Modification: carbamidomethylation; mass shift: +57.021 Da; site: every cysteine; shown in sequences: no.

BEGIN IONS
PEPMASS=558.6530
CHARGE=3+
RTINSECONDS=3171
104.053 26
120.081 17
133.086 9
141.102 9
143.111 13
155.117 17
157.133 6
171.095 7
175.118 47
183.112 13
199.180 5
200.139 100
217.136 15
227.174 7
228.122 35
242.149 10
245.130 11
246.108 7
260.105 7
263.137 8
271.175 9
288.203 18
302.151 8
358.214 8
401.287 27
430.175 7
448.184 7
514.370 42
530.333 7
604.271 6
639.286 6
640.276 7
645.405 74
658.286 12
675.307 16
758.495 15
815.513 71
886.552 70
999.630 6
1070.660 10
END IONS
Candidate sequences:
  NISTGMAIAGIMLLLR - 99%
Molecular formula: C73H132N20O20S2
From protein: Protein C3orf33 (C3orf33, Q6P1S2)
Residues: 39-54
Taxon: Homo sapiens
Precursor neutral mass: 1672.937 Da
Annotated peaks: 104.05 is imm M; 175.12 is y1; 199.18 is int. LL-CO; 200.14 is a2; 217.14 is int. IM-CO; 227.17 is int. LL; 242.15 is int. IAG; 245.13 is int. IM; 246.11 is int. STG; 260.11 is int. GMA; 271.18 is y2-NH3; 288.20 is y2; 302.15 is int. GIM; 358.21 is int. IML; 401.29 is y3; 514.37 is y4; 604.27 is b6; 645.41 is y5; 658.29 is b7-NH3; 675.31 is b7; 758.50 is y6; 815.51 is y7; 886.55 is y8; 999.63 is y9; 1070.66 is y10

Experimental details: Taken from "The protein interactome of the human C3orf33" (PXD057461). Derived from Homo sapiens. Sample conditions: strain: U2OS; material: cells; genotype: stable expression of 3xFlag-tagged C3orf33; treatment: anti-Flag affinity purification; medium: DMEM high glucose with 10% FBS; extract: anti-Flag bead eluate (3xFlag peptide competition). Cleaved with trypsin. These spectra were measured on Q Exactive.